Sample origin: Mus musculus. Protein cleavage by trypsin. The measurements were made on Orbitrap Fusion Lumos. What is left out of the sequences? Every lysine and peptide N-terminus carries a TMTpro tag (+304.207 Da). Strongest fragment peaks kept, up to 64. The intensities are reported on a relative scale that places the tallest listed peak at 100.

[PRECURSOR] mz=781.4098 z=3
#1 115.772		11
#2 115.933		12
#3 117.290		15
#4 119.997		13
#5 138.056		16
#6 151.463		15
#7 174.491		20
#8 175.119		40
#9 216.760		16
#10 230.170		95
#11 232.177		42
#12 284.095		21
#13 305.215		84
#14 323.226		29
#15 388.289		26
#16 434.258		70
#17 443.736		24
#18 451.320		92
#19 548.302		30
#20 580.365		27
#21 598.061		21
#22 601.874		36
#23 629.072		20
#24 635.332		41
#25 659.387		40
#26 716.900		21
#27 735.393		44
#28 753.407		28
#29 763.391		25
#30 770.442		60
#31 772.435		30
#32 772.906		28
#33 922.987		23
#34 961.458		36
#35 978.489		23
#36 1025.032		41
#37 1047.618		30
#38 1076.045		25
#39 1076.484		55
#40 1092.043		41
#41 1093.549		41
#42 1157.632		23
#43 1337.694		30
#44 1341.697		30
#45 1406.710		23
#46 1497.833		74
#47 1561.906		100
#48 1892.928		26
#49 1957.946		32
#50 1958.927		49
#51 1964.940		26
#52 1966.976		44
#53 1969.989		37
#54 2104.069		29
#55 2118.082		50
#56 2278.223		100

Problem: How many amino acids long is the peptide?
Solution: A total of 11 residues.

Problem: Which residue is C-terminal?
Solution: K = lysine.

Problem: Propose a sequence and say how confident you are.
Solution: ENSQM[Oxidation]DDKW[Trp->Kynurenin]EK
How sure: very likely, 90%

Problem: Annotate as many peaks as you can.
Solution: 451.320 -> y1; 305.215 -> whole tag; 434.258 -> b1; 770.442 -> y3; 1076.484 -> b7-CH4SO; 735.393 -> a4; 635.332 -> b3; 659.387 -> y5²⁺; 601.874 -> y4²⁺; 961.458 -> b6-CH4SO; 548.302 -> b2; 753.407 -> y3-NH3; 580.365 -> y2; 763.391 -> b4; 716.900 -> y6²⁺

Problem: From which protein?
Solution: Vacuolar protein sorting-associated protein 35 (Vps35, Q9EQH3), residues 545 to 555.

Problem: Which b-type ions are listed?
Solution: b1, b2, b3 and b4.